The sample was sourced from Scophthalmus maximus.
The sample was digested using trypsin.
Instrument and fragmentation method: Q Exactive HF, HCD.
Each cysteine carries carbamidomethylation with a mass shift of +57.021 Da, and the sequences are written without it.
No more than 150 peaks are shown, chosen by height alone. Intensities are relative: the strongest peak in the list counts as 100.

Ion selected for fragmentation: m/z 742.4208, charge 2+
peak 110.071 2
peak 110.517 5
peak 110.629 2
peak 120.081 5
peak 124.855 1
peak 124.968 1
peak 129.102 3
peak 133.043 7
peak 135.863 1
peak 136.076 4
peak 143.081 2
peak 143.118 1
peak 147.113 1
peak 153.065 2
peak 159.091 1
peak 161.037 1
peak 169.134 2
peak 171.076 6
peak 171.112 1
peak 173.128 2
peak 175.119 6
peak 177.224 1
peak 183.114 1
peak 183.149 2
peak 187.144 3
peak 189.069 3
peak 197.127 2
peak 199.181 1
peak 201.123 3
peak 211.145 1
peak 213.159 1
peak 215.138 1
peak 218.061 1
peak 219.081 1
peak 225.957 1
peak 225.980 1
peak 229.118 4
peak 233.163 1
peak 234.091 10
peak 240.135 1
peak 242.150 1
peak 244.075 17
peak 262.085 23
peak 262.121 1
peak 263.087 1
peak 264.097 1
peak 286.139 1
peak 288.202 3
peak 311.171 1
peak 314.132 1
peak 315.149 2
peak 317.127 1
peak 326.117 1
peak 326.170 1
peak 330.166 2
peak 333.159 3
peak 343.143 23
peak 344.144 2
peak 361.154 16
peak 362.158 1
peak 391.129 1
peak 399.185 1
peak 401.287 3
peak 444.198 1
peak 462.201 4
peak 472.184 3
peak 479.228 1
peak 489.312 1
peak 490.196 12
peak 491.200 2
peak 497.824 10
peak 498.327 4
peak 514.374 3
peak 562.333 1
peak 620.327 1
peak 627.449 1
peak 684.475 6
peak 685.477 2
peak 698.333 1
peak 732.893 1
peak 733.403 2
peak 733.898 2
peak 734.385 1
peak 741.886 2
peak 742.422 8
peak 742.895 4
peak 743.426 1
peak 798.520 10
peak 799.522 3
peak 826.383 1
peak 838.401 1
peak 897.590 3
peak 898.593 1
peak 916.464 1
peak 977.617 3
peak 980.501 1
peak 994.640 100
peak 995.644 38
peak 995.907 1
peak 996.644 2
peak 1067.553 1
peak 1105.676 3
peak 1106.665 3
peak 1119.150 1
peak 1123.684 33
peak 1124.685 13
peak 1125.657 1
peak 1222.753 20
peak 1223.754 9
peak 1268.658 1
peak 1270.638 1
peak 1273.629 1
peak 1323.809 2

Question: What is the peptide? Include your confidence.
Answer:
1. CTVEPVNGLLLLR: near certain, 99%

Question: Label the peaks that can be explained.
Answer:
133.043 a1
143.118 internal GL-CO
169.134 internal PV-CO
171.112 internal GL
173.128 internal TV-CO
175.119 y1
183.114 internal TV-H2O
197.127 internal PV
201.123 internal TV
229.118 internal VE
234.091 a2
244.075 b2-H2O
262.085 b2
263.087 b2 13C
288.202 y2
311.171 internal PVN
326.170 internal VEP
330.166 internal TVE
333.159 a3
343.143 b3-H2O
344.144 b3-H2O 13C
361.154 b3
362.158 b3 13C
401.287 y3
462.201 a4
472.184 b4-H2O
489.312 y9-NH3++
490.196 b4
491.200 b4 13C
497.824 y9++
498.327 y9++ 13C
514.374 y4
684.475 y6
685.477 y6 13C
742.422 p++
798.520 y7
799.522 y7 13C
897.590 y8
898.593 y8 13C
977.617 y9-NH3
994.640 y9
995.644 y9 13C
996.644 y9 13C2
1105.676 y10-H2O
1106.665 y10-NH3
1123.684 y10
1124.685 y10 13C
1222.753 y11
1223.754 y11 13C
1323.809 y12

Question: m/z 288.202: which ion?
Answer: Assignment for m/z 288.202: y2, i.e. the last 2 residues (LR), charge 1+.